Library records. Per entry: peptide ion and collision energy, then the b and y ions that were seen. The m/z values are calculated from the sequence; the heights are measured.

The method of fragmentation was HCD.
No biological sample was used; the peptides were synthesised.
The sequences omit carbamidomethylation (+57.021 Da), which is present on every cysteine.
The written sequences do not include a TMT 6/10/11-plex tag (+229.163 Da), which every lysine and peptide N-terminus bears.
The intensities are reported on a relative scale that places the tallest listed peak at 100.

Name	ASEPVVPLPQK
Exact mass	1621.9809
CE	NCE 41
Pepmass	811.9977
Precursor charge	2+
#mz	RelativeIntensity	assignment
301.2073	34	b1
376.2757	48	y1
388.2393	36	b2
504.3343	8	y2
505.3340	4	y7++
517.2819	62	b3
601.3871	100	y3
614.3347	28	b4
713.4031	45	b5
811.5239	27	y5
909.5243	2	b7
910.5923	3	y6
1022.6083	2	b8

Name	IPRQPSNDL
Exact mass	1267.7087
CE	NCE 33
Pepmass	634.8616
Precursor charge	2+
#mz	RelativeIntensity	assignment
132.1019	1	y1
247.1288	3	y2
343.2543	51	b1
361.1718	2	y3
362.7370	9	b4++
454.7794	3	b6++
511.8009	8	b7++
545.2566	10	y5
569.3143	100	b8++
596.4081	3	b3
673.3151	2	y6
724.4667	2	b4
926.4690	39	y8

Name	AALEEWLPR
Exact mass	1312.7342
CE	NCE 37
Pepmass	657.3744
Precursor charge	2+
#mz	RelativeIntensity	assignment
175.1190	18	y1
272.1717	39	y2
301.2073	28	b1
372.2444	27	b2
385.2558	8	y3
485.3285	21	b3
571.3351	44	y4
614.3711	38	b4
700.3777	23	y5
743.4137	100	b5
829.4203	9	y6
929.4930	47	b6
942.5043	11	y7
1013.5414	21	y8
1042.5770	19	b7

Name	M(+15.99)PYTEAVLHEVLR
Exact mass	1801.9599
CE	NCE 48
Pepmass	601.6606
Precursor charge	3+
#mz	RelativeIntensity	assignment
175.1190	68	y1
288.2030	13	y2
327.1901	32	y5++
377.2056	100	b1
383.7321	1	y6++
387.2714	38	y3
474.2584	3	b2
516.3140	59	y4
637.3217	13	b3
653.3729	51	y5
738.3694	9	b4
766.4570	26	y6
865.5254	9	y7
867.4120	14	b5
936.5625	7	y8
938.4491	5	b6
1037.5175	1	b7
1065.6051	3	y9
1166.6528	2	y10
1329.7162	1	y11

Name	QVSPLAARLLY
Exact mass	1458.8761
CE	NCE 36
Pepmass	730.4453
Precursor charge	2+
#mz	RelativeIntensity	assignment
182.0812	5	y1
295.1652	10	y2
358.2288	100	b1
457.2972	52	b2
526.8243	59	b8++
544.3292	58	b3
564.3504	8	y4
583.3664	22	b9++
635.3875	7	y5
639.9084	36	b10++
706.4246	10	y6
754.4661	57	b5
825.5032	41	b6
896.5403	25	b7
916.5615	76	y8
1003.5935	86	y9
1052.6414	4	b8
1102.6619	96	y10

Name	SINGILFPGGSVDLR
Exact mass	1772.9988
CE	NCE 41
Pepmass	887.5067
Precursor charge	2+
#mz	RelativeIntensity	assignment
175.1190	29	y1
288.2030	100	y2
317.2022	31	b1
352.1903	1	y7++
403.2299	2	y3
430.2863	11	b2
544.3292	14	b3
601.3507	34	b4
646.3519	1	y6
703.3734	2	y7
714.4348	33	b5
800.4261	15	y8
827.5188	23	b6
947.4945	6	y9
974.5872	9	b7
1060.5786	7	y10
1173.6626	2	y11
1230.6841	5	y12
1344.7271	4	y13
1457.8110	2	y14